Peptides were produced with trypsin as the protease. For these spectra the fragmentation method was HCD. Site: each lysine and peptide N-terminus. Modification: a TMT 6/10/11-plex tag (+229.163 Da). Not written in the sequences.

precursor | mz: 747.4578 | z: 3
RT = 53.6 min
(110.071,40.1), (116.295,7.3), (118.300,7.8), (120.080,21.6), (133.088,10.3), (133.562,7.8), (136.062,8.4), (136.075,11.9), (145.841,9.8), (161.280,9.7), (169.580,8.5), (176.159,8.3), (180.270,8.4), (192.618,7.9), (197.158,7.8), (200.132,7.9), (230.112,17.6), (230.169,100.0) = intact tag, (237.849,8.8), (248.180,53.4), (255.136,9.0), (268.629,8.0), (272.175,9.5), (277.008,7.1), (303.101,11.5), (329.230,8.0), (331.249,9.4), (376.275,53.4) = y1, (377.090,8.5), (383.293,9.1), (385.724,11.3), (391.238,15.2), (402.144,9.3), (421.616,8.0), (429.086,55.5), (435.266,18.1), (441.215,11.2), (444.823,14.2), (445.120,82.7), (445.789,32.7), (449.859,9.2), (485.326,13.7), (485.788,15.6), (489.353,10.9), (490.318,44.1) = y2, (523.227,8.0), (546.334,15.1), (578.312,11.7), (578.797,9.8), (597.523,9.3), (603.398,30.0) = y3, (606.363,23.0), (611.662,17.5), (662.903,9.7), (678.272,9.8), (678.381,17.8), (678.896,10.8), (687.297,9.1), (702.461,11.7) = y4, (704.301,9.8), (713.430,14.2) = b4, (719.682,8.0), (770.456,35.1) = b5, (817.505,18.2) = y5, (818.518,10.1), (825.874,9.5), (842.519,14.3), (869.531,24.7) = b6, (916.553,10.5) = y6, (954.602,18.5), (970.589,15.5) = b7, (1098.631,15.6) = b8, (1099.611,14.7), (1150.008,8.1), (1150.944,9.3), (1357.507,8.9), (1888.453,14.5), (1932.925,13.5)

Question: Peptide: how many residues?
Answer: It has 16 residues.

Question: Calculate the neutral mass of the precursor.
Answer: In daltons, 2239.352, from (m/z − 1.00728) × 3.

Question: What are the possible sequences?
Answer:
1. QLIEGVTQLLVDVLNK | 90%

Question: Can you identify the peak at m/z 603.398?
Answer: The signal at m/z 603.398 is annotated y3: the last 3 residues (LNK), charge 1+.

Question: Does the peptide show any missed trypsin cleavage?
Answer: No site was missed.

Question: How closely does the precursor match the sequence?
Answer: Calculation gives m/z 747.4592, hence an error of -1.8 ppm.

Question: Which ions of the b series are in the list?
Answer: b4, b5, b6, b7 and b8.